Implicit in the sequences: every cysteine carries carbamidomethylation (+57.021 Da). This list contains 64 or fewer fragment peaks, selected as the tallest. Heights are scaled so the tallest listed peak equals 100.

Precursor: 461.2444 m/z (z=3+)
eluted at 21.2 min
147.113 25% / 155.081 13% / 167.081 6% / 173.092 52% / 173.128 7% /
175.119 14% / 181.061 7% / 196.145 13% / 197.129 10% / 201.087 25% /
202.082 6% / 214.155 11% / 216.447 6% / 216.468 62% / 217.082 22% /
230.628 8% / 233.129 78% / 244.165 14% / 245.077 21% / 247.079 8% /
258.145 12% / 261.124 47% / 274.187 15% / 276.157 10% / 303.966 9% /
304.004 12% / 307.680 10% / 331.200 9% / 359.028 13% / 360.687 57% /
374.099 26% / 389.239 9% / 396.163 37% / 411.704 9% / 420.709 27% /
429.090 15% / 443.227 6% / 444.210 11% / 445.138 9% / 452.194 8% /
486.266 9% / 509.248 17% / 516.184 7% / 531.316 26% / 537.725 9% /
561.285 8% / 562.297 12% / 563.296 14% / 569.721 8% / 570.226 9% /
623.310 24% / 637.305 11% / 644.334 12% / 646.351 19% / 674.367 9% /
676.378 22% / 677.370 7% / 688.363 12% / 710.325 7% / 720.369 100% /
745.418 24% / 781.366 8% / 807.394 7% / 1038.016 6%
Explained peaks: 147.113 = y1 +K; 646.351 = y5; 745.418 = y6 +V; 396.163 = b4; 509.248 = b5 +I; 637.305 = b6 +Q
Interpretation: HGSNIQVDEVRK
Match confidence: 0.90
Mods: none
Molecular formula: C57H96N20O20
Monoisotopic mass: 1380.7110 Da
Precursor mass error: +0.3 ppm
Intensity explained: 12%
Bond coverage: 5 of 11
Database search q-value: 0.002
Protein match: dipeptidyl-peptidase IV (DPP8, F1N1L4)
Residues: 525-536
Organism: Bos taurus
Precursor neutral mass: 1380.711 Da
Residues whose order the peaks leave open: H1-N4, D8-R11

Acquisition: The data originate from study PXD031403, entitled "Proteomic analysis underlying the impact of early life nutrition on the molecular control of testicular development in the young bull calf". Organism: Bos taurus. Experimental condition: material: testes parenchyma. Proteolytic enzyme: trypsin. Acquisition: HCD on Q Exactive.